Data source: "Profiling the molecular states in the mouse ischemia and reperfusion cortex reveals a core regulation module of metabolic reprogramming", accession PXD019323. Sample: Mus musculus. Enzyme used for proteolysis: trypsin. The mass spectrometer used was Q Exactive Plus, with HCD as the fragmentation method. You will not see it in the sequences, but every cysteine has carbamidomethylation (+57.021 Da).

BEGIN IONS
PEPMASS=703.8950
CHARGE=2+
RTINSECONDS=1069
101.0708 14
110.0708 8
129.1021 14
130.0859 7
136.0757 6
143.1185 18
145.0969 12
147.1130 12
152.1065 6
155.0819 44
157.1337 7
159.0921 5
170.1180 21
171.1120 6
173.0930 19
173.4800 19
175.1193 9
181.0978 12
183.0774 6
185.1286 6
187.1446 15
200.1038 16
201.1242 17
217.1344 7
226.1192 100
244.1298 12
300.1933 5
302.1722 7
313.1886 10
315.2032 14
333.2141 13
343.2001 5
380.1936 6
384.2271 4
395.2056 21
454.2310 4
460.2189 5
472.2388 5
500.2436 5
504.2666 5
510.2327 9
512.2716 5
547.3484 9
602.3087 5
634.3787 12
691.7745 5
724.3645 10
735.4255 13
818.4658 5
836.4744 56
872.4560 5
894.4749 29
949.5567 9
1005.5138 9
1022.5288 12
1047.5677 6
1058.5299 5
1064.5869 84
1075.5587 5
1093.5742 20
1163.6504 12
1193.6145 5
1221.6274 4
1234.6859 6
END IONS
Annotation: 129.1021 [y1-H2O+]; 130.0859 [y1-NH3+]; 143.1185 [internal-AV-CO]; 145.0969 [a2+]; 147.1130 [y1+]; 155.0819 [b2-H2O+]; 171.1120 [internal-AV]; 173.0930 [b2+]; 226.1192 [b3-H2O+]; 244.1298 [b3+]; 302.1722 [internal-SK(hib)]; 315.2032 [y3-H2O+]; 333.2141 [y3+]; 343.2001 [b4+]; 504.2666 [internal-TTSK(hib)]; 547.3484 [y4+]; 634.3787 [y5+]; 735.4255 [y6+]; 818.4658 [y7-H2O+]; 836.4744 [y7+]; 949.5567 [y8+]; 1047.5677 [y9-NH3+]; 1064.5869 [y9+]; 1163.6504 [y10+]; 1234.6859 [y11+]
Candidate peptides:
* ATAVDITTSK(hib)SVK: 0.90
Modified residues: hydroxyisobutyrylation on K10
Formula: C60H107N15O23
Mass error: +6.4 ppm
Matched intensity: 58%
Backbone bonds with an ion: 10 of 12
Protein match: Heat shock 70 kDa protein 12A (Hspa12a, Q8K0U4)
Protein's organism: Mus musculus
Order not shown by the fragments: A1-T2, S11-V12